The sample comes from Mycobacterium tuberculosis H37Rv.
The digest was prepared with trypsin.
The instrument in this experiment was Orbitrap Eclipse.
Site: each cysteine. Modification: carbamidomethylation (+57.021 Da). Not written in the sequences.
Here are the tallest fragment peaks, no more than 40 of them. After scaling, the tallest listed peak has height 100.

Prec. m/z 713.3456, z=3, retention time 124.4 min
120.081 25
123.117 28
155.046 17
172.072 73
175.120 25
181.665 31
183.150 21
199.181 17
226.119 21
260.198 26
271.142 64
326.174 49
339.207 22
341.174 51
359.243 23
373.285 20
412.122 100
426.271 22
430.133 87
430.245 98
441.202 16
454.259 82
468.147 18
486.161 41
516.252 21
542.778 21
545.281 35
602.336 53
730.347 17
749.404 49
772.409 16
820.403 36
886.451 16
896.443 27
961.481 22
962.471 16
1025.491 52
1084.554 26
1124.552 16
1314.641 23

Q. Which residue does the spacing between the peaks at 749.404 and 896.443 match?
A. Observed difference: 147.039. Matching residue: methionine (M) with oxidation. Residue mass: 147.035.

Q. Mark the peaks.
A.
* 172.072 = b2
* 271.142 = b3
* 602.336 = y6
* 1025.491 = y9
* 749.404 = y7
* 326.174 = internal IDP
* 820.403 = y14(2+)
* 896.443 = y8
* 120.081 = imm(F)
* 175.120 = y1
* 359.243 = y3
* 1314.641 = y11
* 961.481 = y9-CH4SO
* 516.252 = internal PLDW[Trp->Kynurenin]
* 155.046 = b2-NH3
* 1124.552 = y10
* 441.202 = internal DPLD

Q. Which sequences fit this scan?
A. GNVIDPLDW[Trp->Kynurenin]VEM[Oxidation]FGADALR
Conf.: 85%